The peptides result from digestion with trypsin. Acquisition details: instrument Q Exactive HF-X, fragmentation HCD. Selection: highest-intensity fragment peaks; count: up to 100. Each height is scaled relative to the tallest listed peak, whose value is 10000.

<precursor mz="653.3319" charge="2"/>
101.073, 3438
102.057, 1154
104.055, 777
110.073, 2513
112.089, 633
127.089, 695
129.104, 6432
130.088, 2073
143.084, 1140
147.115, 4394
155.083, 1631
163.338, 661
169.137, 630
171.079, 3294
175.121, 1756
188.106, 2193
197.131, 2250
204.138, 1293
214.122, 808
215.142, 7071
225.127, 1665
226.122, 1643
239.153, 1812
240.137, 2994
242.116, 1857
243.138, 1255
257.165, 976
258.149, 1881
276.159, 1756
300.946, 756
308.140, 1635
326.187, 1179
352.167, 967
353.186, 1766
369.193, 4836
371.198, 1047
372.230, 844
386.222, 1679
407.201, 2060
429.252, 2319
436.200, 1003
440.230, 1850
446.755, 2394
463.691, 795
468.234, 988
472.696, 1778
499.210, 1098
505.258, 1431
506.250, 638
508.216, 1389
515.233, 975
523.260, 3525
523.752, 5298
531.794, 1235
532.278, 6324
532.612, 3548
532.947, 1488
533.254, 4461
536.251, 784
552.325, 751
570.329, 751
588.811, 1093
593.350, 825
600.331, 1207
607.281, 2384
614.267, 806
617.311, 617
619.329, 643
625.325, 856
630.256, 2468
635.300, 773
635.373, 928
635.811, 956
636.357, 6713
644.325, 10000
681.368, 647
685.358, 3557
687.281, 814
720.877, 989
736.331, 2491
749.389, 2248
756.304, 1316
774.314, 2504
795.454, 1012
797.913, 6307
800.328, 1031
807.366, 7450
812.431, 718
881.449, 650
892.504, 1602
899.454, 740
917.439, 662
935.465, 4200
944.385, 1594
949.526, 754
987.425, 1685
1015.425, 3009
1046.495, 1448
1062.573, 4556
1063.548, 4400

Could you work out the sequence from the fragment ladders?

Given a precursor m/z of 653.3319 and a charge of 2+, the neutral mass equals 1304.649 Da.

From a start of water plus a proton (19.018), the y ions read from the C-terminal end:
y1 147.115: +128.097 = K
y2 276.159: +129.044 = E
y3 407.201: +131.042 = M
y4 536.251: +129.050 = E
y5 607.281: +71.030 = A
y6 736.331: +129.050 = E
y7 807.366: +71.035 = A
y8 935.465: +128.099 = K
Subtract the last y ion from the whole peptide (MH+): 370.19 = a gap (residues unknown)

With a proton (1.007) as the starting point, the b ladder from the N-terminus reads:
b2 243.138: +242.131 = maybe E + L/I, or K + N; order not shown
b3 371.198: +128.060 = Q
b5 570.329: +199.131 = maybe A + K; order not shown
b? 899.454: +329.125 = a gap (residues unknown)
MH+ minus water minus the last b ion: 388.19 = a gap (residues unknown)

These singly charged ions give only part of the sequence: <242.131>QKAEAEMEK.

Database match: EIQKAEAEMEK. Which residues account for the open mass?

242.131 Da is EI, whose residues add up to 242.127.
Peptide mass: 1304.628 Da (calculated).

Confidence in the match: 0.99
Fragment ions:
101.073	Imm-Q
102.057	a1+
104.055	Imm-M
129.104	y1-H2O+
130.088	y1-NH3+
147.115	y1+
215.142	a2+
225.127	b2-H2O+
243.138	b2+
258.149	y2-H2O+
276.159	y2+
353.186	b3-H2O+
371.198	b3+
407.201	y3+
468.234	y8++
523.260	y9-H2O++
523.752	y9-NH3++
536.251	y4+
552.325	b5-H2O+
570.329	b5+
588.811	y10++
607.281	y5+
644.325	p-H2O++
681.368	b6-H2O+
736.331	y6+
807.366	y7+
881.449	b8-H2O+
899.454	b8+
917.439	y8-H2O+
935.465	y8+
1046.495	y9-NH3+